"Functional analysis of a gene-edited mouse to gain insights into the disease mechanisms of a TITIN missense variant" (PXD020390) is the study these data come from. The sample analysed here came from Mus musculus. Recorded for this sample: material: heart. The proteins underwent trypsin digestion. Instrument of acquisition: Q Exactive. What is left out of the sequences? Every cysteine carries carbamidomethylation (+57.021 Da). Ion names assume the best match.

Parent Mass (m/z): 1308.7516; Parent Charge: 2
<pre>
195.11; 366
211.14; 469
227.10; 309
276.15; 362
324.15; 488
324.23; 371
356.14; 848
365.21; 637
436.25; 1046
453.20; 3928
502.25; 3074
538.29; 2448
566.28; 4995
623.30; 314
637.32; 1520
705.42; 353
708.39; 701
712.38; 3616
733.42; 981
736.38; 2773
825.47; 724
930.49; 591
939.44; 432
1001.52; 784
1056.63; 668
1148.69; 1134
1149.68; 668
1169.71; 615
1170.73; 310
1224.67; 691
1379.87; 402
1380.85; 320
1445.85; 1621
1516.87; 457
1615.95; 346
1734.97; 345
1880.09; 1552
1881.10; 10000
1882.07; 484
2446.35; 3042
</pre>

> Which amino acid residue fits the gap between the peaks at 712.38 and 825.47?
A residue mass of 113.08, that of leucine or isoleucine (L/I), matches the observed gap of 113.09.

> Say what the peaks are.
195.11 → internal PP
211.14 → internal IP
227.10 → internal PE
276.15 → y2
324.15 → internal PPE
324.23 → internal IPL
356.14 → internal PEE
365.21 → b4
436.25 → internal PPAVA
453.20 → internal PPEE
502.25 → y4
566.28 → internal PPEEI
623.30 → b6
708.39 → a7
712.38 → y6
736.38 → b7
825.47 → y7
930.49 → b9
1001.52 → b10
1148.69 → y10
1445.85 → y13
1615.95 → y15
1881.10 → y18
2446.35 → y23

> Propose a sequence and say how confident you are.
AVPPEEIPPAVAPSIPLLLPLPEEK
Certainty: very strong

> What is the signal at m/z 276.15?
The signal at m/z 276.15 is annotated y2: the last 2 residues (EK), charge 1+.